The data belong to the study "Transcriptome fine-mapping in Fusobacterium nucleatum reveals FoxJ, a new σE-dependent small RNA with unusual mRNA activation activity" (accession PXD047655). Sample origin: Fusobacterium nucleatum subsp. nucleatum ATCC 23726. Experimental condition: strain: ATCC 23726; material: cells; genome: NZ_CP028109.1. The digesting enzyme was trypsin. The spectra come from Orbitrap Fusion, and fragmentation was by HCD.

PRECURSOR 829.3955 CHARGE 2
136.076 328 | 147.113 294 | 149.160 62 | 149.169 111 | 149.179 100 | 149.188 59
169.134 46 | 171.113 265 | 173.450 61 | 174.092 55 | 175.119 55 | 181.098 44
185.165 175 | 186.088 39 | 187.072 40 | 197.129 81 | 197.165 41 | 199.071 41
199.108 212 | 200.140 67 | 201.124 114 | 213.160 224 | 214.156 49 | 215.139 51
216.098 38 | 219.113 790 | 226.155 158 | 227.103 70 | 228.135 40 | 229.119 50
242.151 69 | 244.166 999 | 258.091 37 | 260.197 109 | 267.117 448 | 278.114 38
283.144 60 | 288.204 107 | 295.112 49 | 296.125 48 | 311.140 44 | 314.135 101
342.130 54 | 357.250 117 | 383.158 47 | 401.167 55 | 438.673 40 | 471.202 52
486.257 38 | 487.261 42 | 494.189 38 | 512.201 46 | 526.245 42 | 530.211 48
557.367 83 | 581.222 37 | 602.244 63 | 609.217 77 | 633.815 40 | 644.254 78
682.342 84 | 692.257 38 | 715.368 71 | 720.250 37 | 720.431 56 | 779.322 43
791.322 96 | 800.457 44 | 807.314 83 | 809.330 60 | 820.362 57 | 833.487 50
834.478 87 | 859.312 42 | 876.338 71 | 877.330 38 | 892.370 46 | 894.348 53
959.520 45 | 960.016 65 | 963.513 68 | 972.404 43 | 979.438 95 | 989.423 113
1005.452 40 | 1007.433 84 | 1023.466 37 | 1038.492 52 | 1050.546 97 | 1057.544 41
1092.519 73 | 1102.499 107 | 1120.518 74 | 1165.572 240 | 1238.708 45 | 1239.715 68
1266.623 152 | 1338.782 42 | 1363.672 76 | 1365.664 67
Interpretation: YMPTN(deam)SENYSLLPK (very strong)
Intensity explained: 39%
From protein: Autotransporter domain-containing protein (C7Y58_04335, A0ABM6TPN3)
Order taken from the database: Y1-M2, S10-L11
Assignments:
y1: 147.113
y2: 244.166
y3: 357.250
y5: 557.367
y6: 720.431
y7: 834.478
y8: 963.513
y9: 1050.546
y10: 1165.572
y11: 1266.623
y11++: 633.815
y12: 1363.672
y12++: 682.342
b2: 295.112
y2-H2O: 226.155
a2: 267.117
int PTN(deam)-H2O: 296.125
int PTN(deam): 314.135
int PTN(deam)S: 401.167
int SENY: 494.189
int PTN(deam)SE: 530.211
int PTN(deam)SEN: 644.254
Y immonium: 136.076